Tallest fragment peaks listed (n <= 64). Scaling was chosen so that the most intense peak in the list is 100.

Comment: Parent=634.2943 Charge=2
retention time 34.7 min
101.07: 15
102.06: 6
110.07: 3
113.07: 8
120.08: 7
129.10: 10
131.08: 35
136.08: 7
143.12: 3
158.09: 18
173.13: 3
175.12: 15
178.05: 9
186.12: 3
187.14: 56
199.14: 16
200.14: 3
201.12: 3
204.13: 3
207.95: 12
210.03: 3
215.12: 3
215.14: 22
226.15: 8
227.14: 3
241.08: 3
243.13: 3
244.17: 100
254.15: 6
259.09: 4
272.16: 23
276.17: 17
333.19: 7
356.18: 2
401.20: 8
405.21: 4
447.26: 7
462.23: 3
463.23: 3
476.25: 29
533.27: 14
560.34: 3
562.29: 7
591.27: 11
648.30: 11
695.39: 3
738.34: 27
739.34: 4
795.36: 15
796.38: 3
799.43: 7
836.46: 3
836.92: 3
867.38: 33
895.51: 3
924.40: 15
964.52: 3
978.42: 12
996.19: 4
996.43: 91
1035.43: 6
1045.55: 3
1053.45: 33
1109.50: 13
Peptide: (cam)-TLEEFDAETR (prob. 75%); alternatively anything else (prob. 25%)
Peak assignments:
* 102.06 = immonium E
* 120.08 = immonium F
* 131.08 = a1+
* 158.09 = y1-NH3+
* 175.12 = y1+
* 215.14 = internal LE-CO
* 241.08 = internal EE-H2O
* 243.13 = internal LE
* 244.17 = a2+
* 254.15 = b2-H2O+
* 259.09 = internal EE
* 272.16 = b2+
* 276.17 = y2+
* 401.20 = b3+
* 405.21 = y3+
* 476.25 = y4+
* 591.27 = y5+
* 738.34 = y6+
* 867.38 = y7+
* 978.42 = y8-H2O+
* 996.43 = y8+
* 1109.50 = y9+

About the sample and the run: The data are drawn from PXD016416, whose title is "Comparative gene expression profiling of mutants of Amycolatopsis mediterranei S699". The sample was sourced from Amycolatopsis mediterranei S699. Digestion of the proteins employed trypsin. Instrument used: Q Exactive.